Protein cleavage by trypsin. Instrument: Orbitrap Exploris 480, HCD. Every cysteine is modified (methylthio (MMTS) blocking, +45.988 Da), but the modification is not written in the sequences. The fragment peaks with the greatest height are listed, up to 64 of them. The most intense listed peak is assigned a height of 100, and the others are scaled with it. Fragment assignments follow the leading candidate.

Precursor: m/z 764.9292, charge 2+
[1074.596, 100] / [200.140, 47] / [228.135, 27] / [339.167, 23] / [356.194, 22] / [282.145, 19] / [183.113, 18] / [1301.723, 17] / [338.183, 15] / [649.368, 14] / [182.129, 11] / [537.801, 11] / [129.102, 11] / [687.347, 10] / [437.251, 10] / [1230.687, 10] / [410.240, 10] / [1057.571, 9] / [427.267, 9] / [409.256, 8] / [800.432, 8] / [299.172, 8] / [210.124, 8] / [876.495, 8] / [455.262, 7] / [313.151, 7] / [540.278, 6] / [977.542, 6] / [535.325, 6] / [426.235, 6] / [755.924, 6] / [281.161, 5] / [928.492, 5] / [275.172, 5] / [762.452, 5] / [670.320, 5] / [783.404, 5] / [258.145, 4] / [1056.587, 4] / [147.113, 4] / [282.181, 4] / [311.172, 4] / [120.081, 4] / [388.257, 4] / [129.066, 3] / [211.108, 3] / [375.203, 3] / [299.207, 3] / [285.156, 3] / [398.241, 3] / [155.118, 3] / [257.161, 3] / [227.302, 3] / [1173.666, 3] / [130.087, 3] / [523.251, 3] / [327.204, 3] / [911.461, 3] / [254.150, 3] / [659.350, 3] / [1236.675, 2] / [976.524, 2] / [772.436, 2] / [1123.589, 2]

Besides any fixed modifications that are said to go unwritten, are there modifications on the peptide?
No.

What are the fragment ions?
  147.113 y1
  275.172 y2
  388.257 y3
  535.325 y4
  649.368 y5
  762.452 y6
  876.495 y7
  977.542 y8
  1074.596 y9
  537.801 y9^2
  1173.666 y10
  1230.687 y11
  1301.723 y12
  228.135 b2
  299.172 b3
  356.194 b4
  455.262 b5
  129.102 y1-H2O
  130.087 y1-NH3
  257.161 y2-H2O
  258.145 y2-NH3
  1056.587 y9-H2O
  1057.571 y9-NH3
  210.124 b2-H2O
  211.108 b2-NH3
  281.161 b3-H2O
  282.145 b3-NH3
  338.183 b4-H2O
  339.167 b4-NH3
  437.251 b5-H2O
  976.524 b10-H2O
  1123.589 b11-H2O
  1236.675 b12-H2O
  200.140 a2
  427.267 a5
  755.924 prec-H2O^2
  129.066 int. AG
  254.150 int. GVP
  313.151 int. PTN
  327.204 int. VAGV
  375.203 int. INF
  426.235 int. PTNI
  540.278 int. PTNIN
  687.347 int. PTNINF
  120.081 imm. F

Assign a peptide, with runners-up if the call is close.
{"QVAGVPTNINFLQK": "99%"}

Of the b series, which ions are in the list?
b2, b3, b4 and b5.